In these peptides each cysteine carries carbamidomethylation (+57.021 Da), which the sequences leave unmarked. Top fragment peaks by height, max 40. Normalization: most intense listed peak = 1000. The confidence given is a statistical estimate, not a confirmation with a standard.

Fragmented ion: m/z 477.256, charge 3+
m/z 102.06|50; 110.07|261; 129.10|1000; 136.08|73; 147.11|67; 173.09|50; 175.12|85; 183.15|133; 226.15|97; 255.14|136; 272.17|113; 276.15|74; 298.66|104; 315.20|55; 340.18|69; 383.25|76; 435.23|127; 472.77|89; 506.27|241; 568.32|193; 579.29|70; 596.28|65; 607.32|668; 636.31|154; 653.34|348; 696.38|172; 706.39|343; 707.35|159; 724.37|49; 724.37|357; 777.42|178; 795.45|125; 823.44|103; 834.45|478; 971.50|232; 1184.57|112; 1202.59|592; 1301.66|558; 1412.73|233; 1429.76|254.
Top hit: KVGSSHGAVTAYPR
How sure: 99%
Modified residues: none
Theoretical neutral mass: 1428.7474 Da
Share of listed intensity explained: 70%
Species: Nematostella vectensis
Neutral mass: 1428.746 Da
Peak labels: 607.32 y5; 1202.59 y12; 1301.66 y13; 834.45 y8; 724.37 b8; 653.34 b7; 706.39 y6; 110.07 imm H; 506.27 y4; 971.50 y9; 777.42 y7; 696.38 a8; 707.35 b8-17; 636.31 b7-17; 255.14 y2-17; 435.23 y3; 795.45 a9; 272.17 y2; 1184.57 y12-18; 298.66 b6(2+); 823.44 b9; 175.12 y1; 136.08 imm Y; 579.29 b6-17; 173.09 TA internal

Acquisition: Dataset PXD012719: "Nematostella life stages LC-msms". Origin (species): Nematostella vectensis. Proteolysis: trypsin. For these measurements the instrument was Q Exactive. Fragments with a clear isotope pattern were recalculated as singly charged ions.